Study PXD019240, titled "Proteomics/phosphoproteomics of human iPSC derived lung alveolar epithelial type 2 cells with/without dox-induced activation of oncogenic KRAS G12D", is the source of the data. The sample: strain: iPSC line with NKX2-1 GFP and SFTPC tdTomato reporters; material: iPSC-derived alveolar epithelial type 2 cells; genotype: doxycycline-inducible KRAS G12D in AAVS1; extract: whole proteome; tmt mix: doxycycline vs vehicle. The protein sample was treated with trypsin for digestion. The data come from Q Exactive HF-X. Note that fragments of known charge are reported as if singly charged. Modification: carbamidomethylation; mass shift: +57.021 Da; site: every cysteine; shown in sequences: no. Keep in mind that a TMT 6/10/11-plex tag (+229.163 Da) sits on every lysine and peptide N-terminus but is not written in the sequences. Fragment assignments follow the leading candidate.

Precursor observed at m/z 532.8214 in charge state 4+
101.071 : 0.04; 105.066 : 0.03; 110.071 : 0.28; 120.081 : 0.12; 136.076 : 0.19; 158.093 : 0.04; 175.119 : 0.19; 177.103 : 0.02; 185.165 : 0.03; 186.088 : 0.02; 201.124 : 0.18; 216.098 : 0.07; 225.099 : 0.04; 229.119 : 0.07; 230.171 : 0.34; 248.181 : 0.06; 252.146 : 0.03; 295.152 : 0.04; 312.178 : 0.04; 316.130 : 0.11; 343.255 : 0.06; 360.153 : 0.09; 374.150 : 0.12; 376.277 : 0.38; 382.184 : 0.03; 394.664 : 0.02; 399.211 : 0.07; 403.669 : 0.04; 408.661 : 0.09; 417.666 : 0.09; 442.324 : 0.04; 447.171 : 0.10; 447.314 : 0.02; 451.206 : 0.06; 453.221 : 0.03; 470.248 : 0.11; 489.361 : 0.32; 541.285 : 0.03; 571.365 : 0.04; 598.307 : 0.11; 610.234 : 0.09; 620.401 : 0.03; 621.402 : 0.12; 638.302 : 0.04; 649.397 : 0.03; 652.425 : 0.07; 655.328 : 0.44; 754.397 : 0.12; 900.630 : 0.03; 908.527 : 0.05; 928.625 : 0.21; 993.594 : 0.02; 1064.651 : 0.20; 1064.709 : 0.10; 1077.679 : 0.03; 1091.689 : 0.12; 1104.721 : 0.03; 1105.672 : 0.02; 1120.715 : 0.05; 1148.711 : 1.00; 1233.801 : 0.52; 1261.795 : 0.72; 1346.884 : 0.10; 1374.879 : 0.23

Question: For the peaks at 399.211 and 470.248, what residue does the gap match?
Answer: They sit 71.037 apart, and that matches alanine (A) (residue mass 71.037).

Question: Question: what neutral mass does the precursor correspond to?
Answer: 2127.256 Da, the result of (m/z minus 1.00728) times 4.

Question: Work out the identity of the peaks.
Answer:
175.12,y1+
312.18,y2+
399.21,y3+
470.25,y4+
541.29,y5+
598.31,y6+
655.33,y7+
754.40,y8+
343.26,b1+
442.32,b2+
571.37,b3+
928.63,b4+
1091.69,b5+
1148.71,b6+
1261.80,b7+
1374.88,b8+
158.09,y1-NH3+
295.15,y2-NH3+
382.18,y3-NH3+
453.22,y4-NH3+
638.30,y7-NH3+
900.63,a4+
1120.72,a6+
1233.80,a7+
1346.88,a8+
186.09,int GGA
201.12,int VE-CO
225.10,int SH
229.12,int VE
110.07,imm(H)
136.08,imm(Y)
230.17,cleaved tag

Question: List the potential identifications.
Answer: LVEKYGLLVGGAASHR
Posterior probability: 0.99

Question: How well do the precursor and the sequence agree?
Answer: The calculated m/z is 532.8215, so the error is -0.2 ppm.